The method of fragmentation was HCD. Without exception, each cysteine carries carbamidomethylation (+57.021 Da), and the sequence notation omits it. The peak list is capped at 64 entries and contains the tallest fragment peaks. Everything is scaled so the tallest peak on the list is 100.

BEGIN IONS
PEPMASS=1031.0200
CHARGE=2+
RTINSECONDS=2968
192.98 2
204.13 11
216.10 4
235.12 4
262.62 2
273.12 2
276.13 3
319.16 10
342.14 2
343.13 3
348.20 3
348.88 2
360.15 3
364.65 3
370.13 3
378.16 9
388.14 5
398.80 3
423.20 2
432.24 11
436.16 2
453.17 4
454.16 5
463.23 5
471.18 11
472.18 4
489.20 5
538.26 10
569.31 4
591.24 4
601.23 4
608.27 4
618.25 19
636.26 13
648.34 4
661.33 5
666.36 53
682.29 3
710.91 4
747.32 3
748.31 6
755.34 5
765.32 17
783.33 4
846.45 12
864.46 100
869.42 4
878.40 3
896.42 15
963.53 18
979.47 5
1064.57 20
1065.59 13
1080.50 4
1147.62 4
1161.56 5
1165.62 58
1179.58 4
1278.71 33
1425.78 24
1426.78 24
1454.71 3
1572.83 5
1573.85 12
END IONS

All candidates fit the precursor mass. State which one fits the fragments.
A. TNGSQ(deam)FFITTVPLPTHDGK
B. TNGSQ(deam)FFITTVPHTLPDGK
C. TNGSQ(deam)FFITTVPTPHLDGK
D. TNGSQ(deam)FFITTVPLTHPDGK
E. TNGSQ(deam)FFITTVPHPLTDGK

Option C. Matched fragment ions of the b and y series: 16 for A, 16 for B, 19 for C, 16 for D and 16 for E.

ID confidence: 99%
What each peak is:
204.13: y_2
216.10: b_2
235.12: PH internal
273.12: b_3
319.16: y_3
342.14: b_4-H2O
343.13: b_4-NH3
348.20: PHL internal
360.15: b_4
388.14: NGSQ(deam) internal
423.20: HLDG internal
432.24: y_4
463.23: PHLD internal
471.18: b_5-H2O
489.20: b_5
569.31: y_5
608.27: a_6
618.25: b_6-H2O
636.26: b_6
648.34: y_6-H2O
666.36: y_6
755.34: a_7
765.32: b_7-H2O
783.33: b_7
846.45: y_8-H2O
864.46: y_8
878.40: b_8-H2O
896.42: b_8
963.53: y_9
979.47: b_9-H2O
1064.57: y_10
1080.50: b_10-H2O
1147.62: y_11-H2O
1165.62: y_11
1179.58: b_11-H2O
1278.71: y_12
1425.78: y_13
1426.78: y_13 isotope
1572.83: y_14